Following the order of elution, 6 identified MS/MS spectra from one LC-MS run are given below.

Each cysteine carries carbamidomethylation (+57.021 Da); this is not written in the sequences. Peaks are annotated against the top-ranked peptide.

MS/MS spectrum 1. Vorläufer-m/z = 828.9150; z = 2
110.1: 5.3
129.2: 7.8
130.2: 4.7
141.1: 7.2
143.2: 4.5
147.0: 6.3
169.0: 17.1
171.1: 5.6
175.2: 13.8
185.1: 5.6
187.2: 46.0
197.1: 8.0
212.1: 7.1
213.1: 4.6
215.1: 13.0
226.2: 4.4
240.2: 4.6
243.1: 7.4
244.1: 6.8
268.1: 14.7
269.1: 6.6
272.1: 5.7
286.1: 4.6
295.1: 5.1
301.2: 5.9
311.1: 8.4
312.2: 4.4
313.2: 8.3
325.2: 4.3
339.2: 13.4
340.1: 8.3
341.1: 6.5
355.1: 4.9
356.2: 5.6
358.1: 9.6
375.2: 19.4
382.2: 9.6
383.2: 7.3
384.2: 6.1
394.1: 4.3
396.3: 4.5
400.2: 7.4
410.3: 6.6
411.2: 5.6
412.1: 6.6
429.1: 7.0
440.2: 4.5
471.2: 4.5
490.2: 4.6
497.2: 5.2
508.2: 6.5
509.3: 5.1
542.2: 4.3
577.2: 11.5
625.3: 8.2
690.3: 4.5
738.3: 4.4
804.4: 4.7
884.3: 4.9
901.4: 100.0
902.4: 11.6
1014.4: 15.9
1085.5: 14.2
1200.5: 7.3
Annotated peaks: 175.2 y1 +R | 375.2 y3 +AE | 490.2 y4 +D | 577.2 y5 +S | 690.3 y6 +I | 804.4 y7 +N | 901.4 y8 +P | 1014.4 y9 +L | 1085.5 y10 +A | 215.1 b2 +TI | 272.1 b3 +G | 286.1 y2-18 | 358.1 y3-17 | 884.3 y8-17 | 197.1 b2-18 | 311.1 b4-18 | 440.2 b5-17 | 625.3 b7-18 | 738.3 b8-18 | 187.2 a2 | 301.2 a4 | 429.1 a5 | 902.4 y8 M+1
Assignment: TIGGQDALPNISDAER
Chance of being right: 99%
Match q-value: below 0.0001

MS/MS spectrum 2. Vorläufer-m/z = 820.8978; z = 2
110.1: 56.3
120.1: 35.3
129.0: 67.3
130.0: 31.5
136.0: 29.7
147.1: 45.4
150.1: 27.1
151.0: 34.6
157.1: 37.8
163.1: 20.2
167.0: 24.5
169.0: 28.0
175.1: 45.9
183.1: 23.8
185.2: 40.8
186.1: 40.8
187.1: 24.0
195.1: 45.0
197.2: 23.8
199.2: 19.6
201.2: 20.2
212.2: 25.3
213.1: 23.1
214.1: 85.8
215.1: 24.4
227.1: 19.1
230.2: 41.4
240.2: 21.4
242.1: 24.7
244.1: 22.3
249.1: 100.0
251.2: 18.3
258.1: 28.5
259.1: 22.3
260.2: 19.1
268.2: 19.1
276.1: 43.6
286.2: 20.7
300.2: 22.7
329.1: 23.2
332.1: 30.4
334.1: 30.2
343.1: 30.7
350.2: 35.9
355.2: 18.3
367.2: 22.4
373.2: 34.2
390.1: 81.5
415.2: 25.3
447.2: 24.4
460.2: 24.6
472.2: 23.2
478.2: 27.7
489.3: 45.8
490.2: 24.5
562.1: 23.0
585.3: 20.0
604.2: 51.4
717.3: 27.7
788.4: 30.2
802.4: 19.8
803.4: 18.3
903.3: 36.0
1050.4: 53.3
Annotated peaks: 147.1 y1 +K | 276.1 y2 +E | 390.1 y3 +N | 489.3 y4 +V | 604.2 y5 +D | 717.3 y6 +L | 788.4 y7 +A | 903.3 y8 +D | 1050.4 y9 +F | 249.1 b2 +TM(ox) | 350.2 b3 +T | 478.2 b4 +Q | 129.0 y1-18 | 258.1 y2-18 | 472.2 y4-17 | 332.1 b3-18 | 460.2 b4-18 | 120.1 imm F
Assignment: TM(ox)TQIFDALDVNEK
Chance of being right: 99%
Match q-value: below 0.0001

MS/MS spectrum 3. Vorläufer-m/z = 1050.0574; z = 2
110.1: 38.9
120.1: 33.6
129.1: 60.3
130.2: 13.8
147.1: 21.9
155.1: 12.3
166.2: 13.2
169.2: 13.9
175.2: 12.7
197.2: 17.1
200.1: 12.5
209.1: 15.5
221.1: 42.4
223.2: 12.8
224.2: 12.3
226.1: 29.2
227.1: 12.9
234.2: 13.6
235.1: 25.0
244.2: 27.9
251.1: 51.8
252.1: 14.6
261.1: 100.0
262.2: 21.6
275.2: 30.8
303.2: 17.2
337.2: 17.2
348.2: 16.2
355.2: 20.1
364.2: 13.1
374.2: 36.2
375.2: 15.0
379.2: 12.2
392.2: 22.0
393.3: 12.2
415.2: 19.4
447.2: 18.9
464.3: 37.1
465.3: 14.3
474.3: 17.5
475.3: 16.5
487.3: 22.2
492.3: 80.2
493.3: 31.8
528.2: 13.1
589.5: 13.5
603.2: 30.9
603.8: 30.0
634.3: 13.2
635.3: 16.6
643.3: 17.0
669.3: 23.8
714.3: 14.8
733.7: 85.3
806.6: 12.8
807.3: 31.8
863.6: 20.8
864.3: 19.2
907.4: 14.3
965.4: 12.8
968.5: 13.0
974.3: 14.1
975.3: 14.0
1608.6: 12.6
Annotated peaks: 147.1 y1 +K | 261.1 y2 +N | 374.2 y3 +I | 487.3 y4 +L | 634.3 y5 +F | 965.4 y8 +AME | 355.2 b3 +KII | 492.3 b4 +H | 589.5 b5 +P | 603.2 b11(2+) | 807.3 b14(2+) +MEF | 129.1 y1-18 | 244.2 y2-17 | 337.2 b3-18 | 474.3 b4-18 | 464.3 a4 | 110.1 imm H | 120.1 imm F | 493.3 b4 M+1
Assignment: KIIHPMGEIDAMEFLINK
Chance of being right: 99%
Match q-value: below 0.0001

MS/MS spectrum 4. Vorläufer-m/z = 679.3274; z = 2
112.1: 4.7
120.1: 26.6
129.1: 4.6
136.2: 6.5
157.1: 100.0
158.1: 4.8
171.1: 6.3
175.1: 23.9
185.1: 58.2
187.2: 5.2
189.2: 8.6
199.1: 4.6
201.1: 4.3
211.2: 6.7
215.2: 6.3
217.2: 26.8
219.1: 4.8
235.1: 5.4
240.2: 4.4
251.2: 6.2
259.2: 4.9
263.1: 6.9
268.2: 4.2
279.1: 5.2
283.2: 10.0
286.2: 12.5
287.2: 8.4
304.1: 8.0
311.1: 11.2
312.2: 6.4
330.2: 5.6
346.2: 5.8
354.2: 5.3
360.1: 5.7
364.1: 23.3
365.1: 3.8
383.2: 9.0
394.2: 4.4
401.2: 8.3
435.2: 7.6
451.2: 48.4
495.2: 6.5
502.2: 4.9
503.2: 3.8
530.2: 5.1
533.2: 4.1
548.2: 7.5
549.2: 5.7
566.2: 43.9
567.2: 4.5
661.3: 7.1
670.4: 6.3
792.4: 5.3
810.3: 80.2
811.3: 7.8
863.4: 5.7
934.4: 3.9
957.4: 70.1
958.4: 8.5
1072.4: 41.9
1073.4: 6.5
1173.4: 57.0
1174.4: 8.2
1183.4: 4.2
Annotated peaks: 175.1 y1 +R | 304.1 y2 +E | 451.2 y3 +F | 566.2 y4 +D | 810.3 y6 +MI | 957.4 y7 +F | 1072.4 y8 +D | 1173.4 y9 +T | 185.1 b2 +AL | 286.2 b3 +T | 401.2 b4 +D | 1183.4 b10 | 268.2 b3-18 | 383.2 b4-18 | 530.2 b5-18 | 157.1 a2 or y1-18 | 670.4 p-18(2+) | 120.1 imm F | 567.2 y4 M+1 | 811.3 y6 M+1 | 958.4 y7 M+1 | 1073.4 y8 M+1 | 1174.4 y9 M+1
Assignment: ALTDFMIDFER
Chance of being right: 99%
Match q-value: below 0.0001

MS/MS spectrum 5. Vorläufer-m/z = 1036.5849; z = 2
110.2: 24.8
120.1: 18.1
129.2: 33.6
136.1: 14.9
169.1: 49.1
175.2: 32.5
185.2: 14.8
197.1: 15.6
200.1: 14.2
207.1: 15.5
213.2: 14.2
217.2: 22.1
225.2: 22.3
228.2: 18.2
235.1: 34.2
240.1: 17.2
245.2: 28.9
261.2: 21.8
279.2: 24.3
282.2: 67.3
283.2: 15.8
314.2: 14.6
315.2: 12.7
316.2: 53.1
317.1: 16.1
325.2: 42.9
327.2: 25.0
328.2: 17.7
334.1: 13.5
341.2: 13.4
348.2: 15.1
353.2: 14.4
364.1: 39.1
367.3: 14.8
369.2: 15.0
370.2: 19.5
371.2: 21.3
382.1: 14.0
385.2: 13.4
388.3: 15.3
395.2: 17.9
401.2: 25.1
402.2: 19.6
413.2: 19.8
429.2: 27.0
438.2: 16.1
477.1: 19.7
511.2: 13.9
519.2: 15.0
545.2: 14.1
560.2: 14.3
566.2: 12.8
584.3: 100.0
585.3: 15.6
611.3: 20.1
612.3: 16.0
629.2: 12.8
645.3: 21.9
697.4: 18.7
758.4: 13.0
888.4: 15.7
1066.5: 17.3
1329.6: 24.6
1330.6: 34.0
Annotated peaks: 388.3 y3 +QIK | 584.3 y5 +PV | 697.4 y6 +L | 1066.5 y9 +LQQ | 261.2 b2 +LF | 348.2 b3 +S | 129.2 y1-18 | 370.2 y3-18 | 371.2 y3-17 | 477.1 b4-18 | 120.1 imm F | 585.3 y5 M+1
Assignment: LFSM(ox)VNAQVLQQLPVQIK
Chance of being right: 90%
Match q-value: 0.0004

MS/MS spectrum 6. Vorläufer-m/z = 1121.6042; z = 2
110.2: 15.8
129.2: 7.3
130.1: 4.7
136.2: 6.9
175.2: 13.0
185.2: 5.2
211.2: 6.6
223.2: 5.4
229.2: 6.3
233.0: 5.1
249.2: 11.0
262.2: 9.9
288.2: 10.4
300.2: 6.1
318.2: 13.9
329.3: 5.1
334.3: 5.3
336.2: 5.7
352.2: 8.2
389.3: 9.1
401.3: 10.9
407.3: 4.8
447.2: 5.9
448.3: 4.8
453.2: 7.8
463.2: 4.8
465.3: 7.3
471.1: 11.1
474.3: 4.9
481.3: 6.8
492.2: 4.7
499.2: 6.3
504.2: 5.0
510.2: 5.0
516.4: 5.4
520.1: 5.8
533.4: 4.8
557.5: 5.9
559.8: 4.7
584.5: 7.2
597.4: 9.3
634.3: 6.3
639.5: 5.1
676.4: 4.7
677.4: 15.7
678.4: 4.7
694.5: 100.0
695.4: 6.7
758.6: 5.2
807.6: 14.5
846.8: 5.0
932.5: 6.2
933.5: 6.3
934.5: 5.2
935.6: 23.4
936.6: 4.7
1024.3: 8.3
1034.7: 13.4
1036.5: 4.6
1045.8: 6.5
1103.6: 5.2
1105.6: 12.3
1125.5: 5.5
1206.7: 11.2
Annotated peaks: 175.2 y1 +R | 288.2 y2 +L | 401.3 y3 +I | 597.4 y5 +PV | 694.5 y6 +P | 807.6 y7 +L | 935.6 y8 +Q | 1034.7 y9 +V | 1105.6 y10 +A | 1206.7 y11 +T | 249.2 b2 +FT | 336.2 b3 +S | 499.2 b4 +Y | 1036.5 b9 | 677.4 y6-17 | 318.2 b3-18 | 481.3 b4-18 | 471.1 a4 | 136.2 imm Y | 678.4 y6-17 M+1 | 695.4 y6 M+1 | 936.6 y8 M+1
Assignment: FTSYIGM(ox)GYTAVQLPPVILR
Chance of being right: 99%
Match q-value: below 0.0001

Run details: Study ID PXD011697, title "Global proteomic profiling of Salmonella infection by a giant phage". Species: Salmonella phage SPN3US. The sample: material: cells; medium: M9CA medium with glucose. Proteolytic enzyme: trypsin. Instrument: Orbitrap Fusion Lumos. Fragments were measured at unit resolution, so match them within 0.5 m/z.